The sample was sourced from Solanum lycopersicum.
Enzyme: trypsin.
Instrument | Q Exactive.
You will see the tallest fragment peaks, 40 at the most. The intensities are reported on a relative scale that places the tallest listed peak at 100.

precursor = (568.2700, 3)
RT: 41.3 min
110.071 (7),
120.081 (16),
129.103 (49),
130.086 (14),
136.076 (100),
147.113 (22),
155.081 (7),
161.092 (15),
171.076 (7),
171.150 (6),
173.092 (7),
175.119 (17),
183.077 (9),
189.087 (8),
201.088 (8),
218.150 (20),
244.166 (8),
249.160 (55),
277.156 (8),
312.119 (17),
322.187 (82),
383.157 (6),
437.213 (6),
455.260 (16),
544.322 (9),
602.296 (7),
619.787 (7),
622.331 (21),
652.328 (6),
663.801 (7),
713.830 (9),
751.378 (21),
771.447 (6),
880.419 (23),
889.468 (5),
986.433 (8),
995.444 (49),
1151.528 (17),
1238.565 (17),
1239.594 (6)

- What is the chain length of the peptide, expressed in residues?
  15 residues.

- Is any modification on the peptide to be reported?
  No modifications to list.

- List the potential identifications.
  #1 IYTSSGVDEEGKDFR (0.99)

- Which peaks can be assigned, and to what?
  175.119 -> y1, 322.187 -> y2, 437.213 -> y3, 622.331 -> y5, 751.378 -> y6, 880.419 -> y7, 995.444 -> y8, 1151.528 -> y10, 1238.565 -> y11, 619.787 -> y11(2+), 713.830 -> y13(2+), 277.156 -> b2, 249.160 -> a2, 161.092 -> internal TS-CO, 171.076 -> internal TS-H2O, 189.087 -> internal TS, 120.081 -> F immonium, 136.076 -> Y immonium

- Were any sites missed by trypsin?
  Missed sites: 1, after K12.